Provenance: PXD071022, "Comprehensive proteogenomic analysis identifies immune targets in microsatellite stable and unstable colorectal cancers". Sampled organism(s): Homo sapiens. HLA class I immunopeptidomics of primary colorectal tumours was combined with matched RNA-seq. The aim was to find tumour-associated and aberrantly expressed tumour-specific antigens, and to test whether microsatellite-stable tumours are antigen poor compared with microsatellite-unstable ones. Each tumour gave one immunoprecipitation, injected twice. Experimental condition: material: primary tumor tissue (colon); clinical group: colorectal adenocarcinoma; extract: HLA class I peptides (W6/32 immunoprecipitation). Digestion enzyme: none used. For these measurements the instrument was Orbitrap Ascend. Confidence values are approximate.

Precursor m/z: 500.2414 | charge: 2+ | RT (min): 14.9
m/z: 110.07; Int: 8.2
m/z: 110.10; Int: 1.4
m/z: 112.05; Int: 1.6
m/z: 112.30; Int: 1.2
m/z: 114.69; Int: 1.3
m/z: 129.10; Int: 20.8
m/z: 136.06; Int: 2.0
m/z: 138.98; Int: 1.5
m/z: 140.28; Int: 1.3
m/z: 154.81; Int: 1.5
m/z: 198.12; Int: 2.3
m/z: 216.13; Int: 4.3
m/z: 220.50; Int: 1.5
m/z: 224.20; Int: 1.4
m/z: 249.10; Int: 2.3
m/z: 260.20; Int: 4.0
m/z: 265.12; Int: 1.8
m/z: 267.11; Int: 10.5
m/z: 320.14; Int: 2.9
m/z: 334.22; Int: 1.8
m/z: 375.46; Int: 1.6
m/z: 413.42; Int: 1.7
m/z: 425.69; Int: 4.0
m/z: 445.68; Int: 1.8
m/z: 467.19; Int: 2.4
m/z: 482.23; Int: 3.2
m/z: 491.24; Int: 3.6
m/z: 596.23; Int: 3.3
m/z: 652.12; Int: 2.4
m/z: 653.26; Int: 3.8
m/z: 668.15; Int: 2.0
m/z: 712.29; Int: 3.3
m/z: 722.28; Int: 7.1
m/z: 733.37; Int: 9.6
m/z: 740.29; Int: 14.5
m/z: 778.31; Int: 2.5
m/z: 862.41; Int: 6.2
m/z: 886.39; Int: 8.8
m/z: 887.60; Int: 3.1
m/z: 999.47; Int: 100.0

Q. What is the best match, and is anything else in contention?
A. HEAEEGSKL [secure]

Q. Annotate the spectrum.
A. immonium H = 110.07 | b2-18 = 249.10 | y2 = 260.20 | b2 = 267.11 | b3-18 = 320.14 | b8-18(2+) = 425.69 | b4 = 467.19 | prec-18(2+) = 491.24 | b5 = 596.23 | b6 = 653.26 | a7 = 712.29 | b7-18 = 722.28 | y7 = 733.37 | b7 = 740.29 | y8 = 862.41 | prec = 999.47